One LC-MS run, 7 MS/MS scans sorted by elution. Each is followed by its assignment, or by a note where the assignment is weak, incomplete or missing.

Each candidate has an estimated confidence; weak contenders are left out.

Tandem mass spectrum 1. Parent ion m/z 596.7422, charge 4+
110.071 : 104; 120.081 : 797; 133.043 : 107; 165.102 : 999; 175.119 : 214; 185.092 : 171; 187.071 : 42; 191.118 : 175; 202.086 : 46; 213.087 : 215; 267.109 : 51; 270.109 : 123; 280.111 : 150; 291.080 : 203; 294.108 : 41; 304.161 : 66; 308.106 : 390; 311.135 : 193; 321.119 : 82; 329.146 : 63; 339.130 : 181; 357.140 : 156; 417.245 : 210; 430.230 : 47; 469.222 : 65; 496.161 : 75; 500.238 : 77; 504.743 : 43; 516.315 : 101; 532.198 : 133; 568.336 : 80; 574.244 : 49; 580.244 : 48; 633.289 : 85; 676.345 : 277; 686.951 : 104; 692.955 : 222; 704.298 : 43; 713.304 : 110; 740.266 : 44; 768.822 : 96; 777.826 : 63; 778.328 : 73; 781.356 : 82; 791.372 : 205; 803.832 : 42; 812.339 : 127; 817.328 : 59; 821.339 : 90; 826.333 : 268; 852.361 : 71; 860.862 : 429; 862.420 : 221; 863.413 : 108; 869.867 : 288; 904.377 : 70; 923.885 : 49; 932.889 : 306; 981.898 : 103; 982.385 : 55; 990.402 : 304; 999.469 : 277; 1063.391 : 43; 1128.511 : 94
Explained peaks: y1 +R 175.119 | y2 +E 304.161 | y3 +L 417.245 | y4 +V 516.315 | y5 +C[+57.0215] 676.345 | y6 +D 791.372 | y8 +HA 999.469 | y8^2 500.238 | y9 +E 1128.511 | y10^2 +H 633.289 | y11^2 +C[+57.0215] 713.304 | y12^2 +E 777.826 | y13^2 +S[-18.0106] 812.339 | y14^2 +P 860.862 | y14^3 574.244 | y15^2 +S 904.377 | y16^2 +G 932.889 | y17^2 +D 990.402 | y18^3 +P 692.955 | b2 +FC[+57.0215] 308.106 | y11-18^2 704.298 | y12-18^2 768.822 | y16-18^2 923.885 | y17-17^2 981.898 | a2 280.111 | internal-SP 185.092 | internal-AD 187.071 | internal-PD 213.087 | internal-HE 267.109 | internal-PDG 270.109 | internal-GSPS[-18.0106] 311.135 | internal-PDGS 357.140 | internal-S[-18.0106]EC[+57.0215]H 496.161 | imm H 110.071 | imm F 120.081 | imm C(cam) 133.043 | y12^2+i 778.328
Best match: FC[+57.0215]PDGSPS[-18.0106]EC[+57.0215]HEHADC[+57.0215]VLER
Certainty: tentative
Lower-ranked matches: FC[+57.0215]PDGSPSE[-18.0106]C[+57.0215]HEHADC[+57.0215]VLER (speculative); FC[+57.0215]PDGS[-18.0106]PSEC[+57.0215]HEHADC[+57.0215]VLER (speculative)
The peaks do not settle the modification site.
From protein: Cartilage oligomeric matrix protein (COMP, P49747) | Position in protein: 228-247

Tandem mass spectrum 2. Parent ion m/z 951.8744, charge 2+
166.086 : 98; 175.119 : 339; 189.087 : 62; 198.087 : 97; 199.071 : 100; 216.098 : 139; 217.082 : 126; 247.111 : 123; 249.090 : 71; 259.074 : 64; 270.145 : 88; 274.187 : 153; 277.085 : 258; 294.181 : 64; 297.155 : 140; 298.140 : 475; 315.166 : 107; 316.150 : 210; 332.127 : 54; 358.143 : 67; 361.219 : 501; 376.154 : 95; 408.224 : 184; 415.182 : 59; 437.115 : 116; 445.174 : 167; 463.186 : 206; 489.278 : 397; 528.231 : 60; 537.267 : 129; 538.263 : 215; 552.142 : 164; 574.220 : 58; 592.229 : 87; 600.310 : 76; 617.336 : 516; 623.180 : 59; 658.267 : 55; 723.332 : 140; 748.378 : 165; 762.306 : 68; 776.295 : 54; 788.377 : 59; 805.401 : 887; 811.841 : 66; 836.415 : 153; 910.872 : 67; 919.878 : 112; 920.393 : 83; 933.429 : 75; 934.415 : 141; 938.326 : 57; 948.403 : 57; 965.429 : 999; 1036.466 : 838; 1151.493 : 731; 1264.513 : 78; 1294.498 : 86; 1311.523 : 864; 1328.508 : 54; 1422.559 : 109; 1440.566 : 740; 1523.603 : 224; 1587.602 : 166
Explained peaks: y1 +R 175.119 | y2 +V 274.187 | y3 +S 361.219 | y4 +Q 489.278 | y5 +Q 617.336 | y6 +M 748.378 | y7 +G 805.401 | y8 +C[+57.0215] 965.429 | y9 +A 1036.466 | y10 +D 1151.493 | y11 +C[+57.0215] 1311.523 | y12 +E 1440.566 | y13 +M[+15.9949] 1587.602 | b2 +N[+0.9840]T 217.082 | b3 +V 316.150 | b4 +M[+15.9949] 463.186 | b5 +E 592.229 | b8 +C[+57.0215]DA 938.326 | y5-17 600.310 | y7-17 788.377 | y8-17 948.403 | y11-17 1294.498 | y12-18 1422.559 | y13-64 1523.603 | b2-18 199.071 | b3-18 298.140 | b4-18 445.174 | b5-64 528.231 | b5-18 574.220 | a2 189.087 | precursor-64^2 919.878 | internal-QS-18 198.087 | internal-QS 216.098 | internal-VM[+15.9949] 247.111 | internal-M[+15.9949]E-28 249.090 | internal-M[+15.9949]E-18 259.074 | internal-M[+15.9949]E 277.085 | internal-QSV-18 297.155 | internal-QSV 315.166 | internal-VM[+15.9949]E-18 358.143 | internal-VM[+15.9949]E 376.154 | internal-M[+15.9949]EC[+57.0215] 437.115 | internal-M[+15.9949]EC[+57.0215]D 552.142
Best match: N[+0.9840]TVM[+15.9949]EC[+57.0215]DAC[+57.0215]GMQQSVR
Certainty: firm
Lower-ranked matches: none found
Modified residues: deamidation on N1, oxidation on M4, carbamidomethylation on C6 and carbamidomethylation on C9 | Chemical formula: C71H119N23O30S4 | From protein: Cartilage oligomeric matrix protein (COMP, P49747) | Position in protein: 64-79

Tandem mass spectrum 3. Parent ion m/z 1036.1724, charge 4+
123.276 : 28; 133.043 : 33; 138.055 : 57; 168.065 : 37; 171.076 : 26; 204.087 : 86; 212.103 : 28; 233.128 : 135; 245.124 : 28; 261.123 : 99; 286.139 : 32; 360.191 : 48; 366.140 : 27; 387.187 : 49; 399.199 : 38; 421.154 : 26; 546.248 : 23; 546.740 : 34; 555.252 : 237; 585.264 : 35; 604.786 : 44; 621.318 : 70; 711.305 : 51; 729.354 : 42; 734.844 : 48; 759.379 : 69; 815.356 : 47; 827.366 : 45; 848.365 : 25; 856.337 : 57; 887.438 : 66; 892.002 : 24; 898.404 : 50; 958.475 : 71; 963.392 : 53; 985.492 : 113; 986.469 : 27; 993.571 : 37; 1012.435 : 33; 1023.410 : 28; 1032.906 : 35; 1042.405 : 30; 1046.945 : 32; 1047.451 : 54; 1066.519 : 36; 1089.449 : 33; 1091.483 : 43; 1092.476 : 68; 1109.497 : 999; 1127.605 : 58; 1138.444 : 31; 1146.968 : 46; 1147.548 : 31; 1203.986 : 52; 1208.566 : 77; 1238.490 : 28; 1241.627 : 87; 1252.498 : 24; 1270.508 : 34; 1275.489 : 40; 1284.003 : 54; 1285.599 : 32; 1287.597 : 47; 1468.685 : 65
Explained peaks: y3 +HDK 399.199 | y5 +AD 585.264 | y7 +NQ 827.366 | y8 +A 898.404 | y9 +N 1012.435 | y10 +P 1109.497 | y10^2 555.252 | y11 +V 1208.566 | y11^2 604.786 | y13 +PY 1468.685 | y13^2 734.844 | y32^3 1252.498 | b3 +IGD 286.139 | b4 +T 387.187 | y10-18 1091.483 | y10-17 1092.476 | y10-18^2 546.248 | y10-17^2 546.740 | internal-PN 212.103 | internal-PY-28 233.128 | internal-PY 261.123 | internal-PYV 360.191 | internal-C[+57.0215]PY 421.154 | imm C(cam) 133.043
Best match: IGDTC[+57.0215]DNNQDIDEDGH[+15.9949]QNNLDNC[+57.0215]PYVPNANQADHDK
Certainty: speculative
Lower-ranked matches: none found

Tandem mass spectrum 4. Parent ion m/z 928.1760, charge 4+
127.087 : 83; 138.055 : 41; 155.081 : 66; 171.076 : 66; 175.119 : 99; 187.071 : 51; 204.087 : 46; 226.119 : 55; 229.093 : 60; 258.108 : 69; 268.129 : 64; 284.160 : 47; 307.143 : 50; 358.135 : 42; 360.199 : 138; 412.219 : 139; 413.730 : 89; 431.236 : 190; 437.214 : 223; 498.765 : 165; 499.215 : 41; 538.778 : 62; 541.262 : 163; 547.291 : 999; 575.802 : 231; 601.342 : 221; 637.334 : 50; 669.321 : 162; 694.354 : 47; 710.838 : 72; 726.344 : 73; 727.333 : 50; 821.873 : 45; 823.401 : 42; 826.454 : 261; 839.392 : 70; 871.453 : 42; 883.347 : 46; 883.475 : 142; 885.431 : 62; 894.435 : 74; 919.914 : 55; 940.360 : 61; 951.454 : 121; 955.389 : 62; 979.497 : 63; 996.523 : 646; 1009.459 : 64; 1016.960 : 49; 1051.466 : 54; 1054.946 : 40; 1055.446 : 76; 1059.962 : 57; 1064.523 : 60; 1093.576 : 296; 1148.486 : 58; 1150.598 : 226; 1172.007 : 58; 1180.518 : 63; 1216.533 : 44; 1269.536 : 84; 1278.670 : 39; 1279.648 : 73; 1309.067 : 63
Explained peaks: y1 +R 175.119 | y3 +GQ 360.199 | y4 +A 431.236 | y6 +GL 601.342 | y8 +PQ 826.454 | y8^2 413.730 | y9 +G 883.475 | y10 +P[+15.9949] 996.523 | y10^2 498.765 | y11 +P 1093.576 | y11^2 547.291 | y12 +G 1150.598 | y12^2 575.802 | y13 +E 1279.648 | b3 +AGE 258.108 | b6 +P[+15.9949]GL 541.262 | b7 +Q 669.321 | b8 +G 726.344 | b9 +P 823.401 | b10 +A 894.435 | b11 +G 951.454 | b23^2 1059.962 | b26^2 +PSG 1180.518 | b29^2 +AEG 1309.067 | y10-17 979.497 | y11-17^2 538.778 | b26-17^2 1172.007 | internal-GP-28 127.087 | internal-GP 155.081 | internal-P[+15.9949]G 171.076 | internal-GE 187.071 | internal-PQ 226.119 | internal-GPP[+15.9949] 268.129 | internal-P[+15.9949]GL 284.160 | internal-P[+15.9949]GLQ 412.219 | internal-PSGAEG 499.215
Best match: AGEP[+15.9949]GLQGPAGPP[+15.9949]GEKGEP[+15.9949]GDDGPSGAEGPP[+15.9949]GPQGLAGQR
Certainty: tentative
Lower-ranked matches: AGEP[+15.9949]GLQGPAGP[+15.9949]P[+15.9949]GEKGEPGDDGPSGAEGPP[+15.9949]GPQGLAGQR (speculative)
The peaks do not settle the modification site.

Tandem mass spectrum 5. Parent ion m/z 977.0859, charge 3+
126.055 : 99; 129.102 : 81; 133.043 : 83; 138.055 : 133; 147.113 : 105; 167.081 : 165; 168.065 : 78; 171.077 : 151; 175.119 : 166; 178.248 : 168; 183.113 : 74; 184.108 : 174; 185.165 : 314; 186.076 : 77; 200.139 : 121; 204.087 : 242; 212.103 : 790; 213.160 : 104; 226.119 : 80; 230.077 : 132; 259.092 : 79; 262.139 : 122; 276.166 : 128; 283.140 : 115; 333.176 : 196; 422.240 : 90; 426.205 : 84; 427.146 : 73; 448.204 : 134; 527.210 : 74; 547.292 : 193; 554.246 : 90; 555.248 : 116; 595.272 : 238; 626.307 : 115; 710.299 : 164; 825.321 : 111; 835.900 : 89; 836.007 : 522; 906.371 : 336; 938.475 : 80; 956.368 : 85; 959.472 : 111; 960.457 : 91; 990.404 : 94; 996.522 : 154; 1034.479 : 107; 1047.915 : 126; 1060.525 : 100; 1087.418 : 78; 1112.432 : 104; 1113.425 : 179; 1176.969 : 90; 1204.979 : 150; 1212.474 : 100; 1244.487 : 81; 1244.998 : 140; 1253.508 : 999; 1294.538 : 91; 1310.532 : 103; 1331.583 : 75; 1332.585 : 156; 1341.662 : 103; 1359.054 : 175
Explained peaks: y1 +K 147.113 | y2 +D 262.139 | y3 +A 333.176 | y4 +D 448.204 | y5 +F 595.272 | y6 +D 710.299 | y7 +D 825.321 | y9 +C[+57.0215]Q 1113.425 | y10 +V 1212.474 | y16^2 906.371 | y18^2 +AD[-18.0106] 990.404 | y19^2 +D 1047.915 | y20^2 +E 1112.432 | y22^2 +GQ 1204.979 | y23^2 +P 1253.508 | y24^2 +N 1310.532 | y25^2 +P 1359.054 | b2 +LV 213.160 | y1-18 129.102 | y23-17^2 1244.998 | a2 185.165 | internal-PN-28 184.108 | internal-PN 212.103 | internal-PGQ 283.140 | internal-PGQED 527.210 | imm C(cam) 133.043
Best match: LVPNPGQEDAD[-18.0106]RDGVGDVC[+57.0215]QDDFDADK
Certainty: tentative
Lower-ranked matches: LVPNPGQEDADRD[-18.0106]GVGDVC[+57.0215]QDDFDADK (speculative); LVPNPGQEDADRDGVGD[-18.0106]VC[+57.0215]QDDFDADK (speculative)
The peaks do not settle the modification site.
From protein: Cartilage oligomeric matrix protein (COMP, P49747) | Position in protein: 486-512

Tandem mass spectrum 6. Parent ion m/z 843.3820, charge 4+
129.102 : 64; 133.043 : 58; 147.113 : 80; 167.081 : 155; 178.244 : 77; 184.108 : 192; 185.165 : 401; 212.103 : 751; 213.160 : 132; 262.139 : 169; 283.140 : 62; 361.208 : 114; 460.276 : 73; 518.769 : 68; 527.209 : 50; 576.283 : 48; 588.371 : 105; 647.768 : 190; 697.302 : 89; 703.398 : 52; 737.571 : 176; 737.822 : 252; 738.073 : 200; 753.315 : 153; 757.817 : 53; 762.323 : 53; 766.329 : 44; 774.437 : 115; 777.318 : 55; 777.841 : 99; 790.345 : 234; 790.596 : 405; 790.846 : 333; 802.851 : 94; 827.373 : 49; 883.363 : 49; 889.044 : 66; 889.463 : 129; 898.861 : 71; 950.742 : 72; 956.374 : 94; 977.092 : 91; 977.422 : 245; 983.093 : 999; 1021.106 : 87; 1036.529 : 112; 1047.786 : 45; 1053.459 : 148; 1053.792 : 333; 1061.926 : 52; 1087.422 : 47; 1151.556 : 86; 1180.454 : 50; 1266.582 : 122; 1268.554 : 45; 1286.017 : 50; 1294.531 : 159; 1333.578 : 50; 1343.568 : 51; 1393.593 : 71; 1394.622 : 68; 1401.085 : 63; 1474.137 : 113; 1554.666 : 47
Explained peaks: y1 +K 147.113 | y2 +D 262.139 | y3 +V 361.208 | y4 +V 460.276 | y5 +K 588.371 | y6 +D 703.398 | y7 +A 774.437 | y8 +D 889.463 | y9 +F 1036.529 | y9^2 518.769 | y10 +D 1151.556 | y10^2 576.283 | y11 +D 1266.582 | y13 +C[+57.0215]Q 1554.666 | y13^2 777.841 | y14^2 +V 827.373 | y23^2 1268.554 | y24^3 +E 889.044 | y26^3 +GQ 950.742 | y27^2 +P 1474.137 | y27^3 983.093 | y28^3 +N 1021.106 | y29^3 +P 1053.459 | y29^4 790.345 | b2 +LV 213.160 | y1-18 129.102 | a2 185.165 | internal-PN-28 184.108 | internal-PN 212.103 | internal-PGQ 283.140 | internal-PGQED 527.209 | imm C(cam) 133.043 | y29^4+i 790.596 | y29^4+2i 790.846 | y29^3+i 1053.792
Best match: LVPNPGQEDADRD[-18.0106]GVGDVC[+57.0215]QDDFDADKVVDK
Certainty: speculative
Lower-ranked matches: LVPNPGQEDAD[-18.0106]RDGVGDVC[+57.0215]QDDFDADKVVDK (speculative); LVPNPGQED[-18.0106]ADRDGVGDVC[+57.0215]QDDFDADKVVDK (speculative); LVPNPGQEDADRDGVGD[-18.0106]VC[+57.0215]QDDFDADKVVDK (speculative)
The peaks do not settle the modification site.
From protein: Cartilage oligomeric matrix protein (COMP, P49747) | Position in protein: 486-516

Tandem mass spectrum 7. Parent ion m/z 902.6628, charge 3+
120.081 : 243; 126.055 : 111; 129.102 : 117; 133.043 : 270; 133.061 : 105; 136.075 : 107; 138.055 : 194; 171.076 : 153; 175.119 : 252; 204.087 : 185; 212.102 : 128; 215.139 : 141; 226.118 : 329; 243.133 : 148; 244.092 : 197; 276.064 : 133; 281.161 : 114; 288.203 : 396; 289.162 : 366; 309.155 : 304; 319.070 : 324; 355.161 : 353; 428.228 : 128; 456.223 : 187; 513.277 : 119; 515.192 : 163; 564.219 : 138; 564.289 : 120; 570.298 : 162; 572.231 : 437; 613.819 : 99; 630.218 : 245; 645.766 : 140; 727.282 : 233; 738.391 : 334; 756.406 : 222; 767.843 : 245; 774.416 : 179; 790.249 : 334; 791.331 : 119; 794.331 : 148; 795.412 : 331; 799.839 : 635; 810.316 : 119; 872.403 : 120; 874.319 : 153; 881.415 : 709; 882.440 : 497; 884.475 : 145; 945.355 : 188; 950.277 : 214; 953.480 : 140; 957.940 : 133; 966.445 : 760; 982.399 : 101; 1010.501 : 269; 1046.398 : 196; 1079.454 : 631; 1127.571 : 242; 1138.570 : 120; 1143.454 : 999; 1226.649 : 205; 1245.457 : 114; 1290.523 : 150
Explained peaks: none
Best match: unidentified

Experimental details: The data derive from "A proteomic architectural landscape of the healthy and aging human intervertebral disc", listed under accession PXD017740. In terms of species, the sample is from Homo sapiens. Spatial proteomics of human lumbar intervertebral discs from a young and an aged cadaver, sampling 11 locations (outer and inner annulus fibrosus, nucleus pulposus and transition zone) across three disc levels to build a reference proteome and describe age-related changes. The sample: material: intervertebral disc; extract: 4M guanidine hydrochloride extract, tryptic peptides; fraction: high pH reversed-phase fraction 2. The proteins were cleaved with trypsin. Spectra were acquired by HCD fragmentation; the instrument was Orbitrap Fusion Lumos.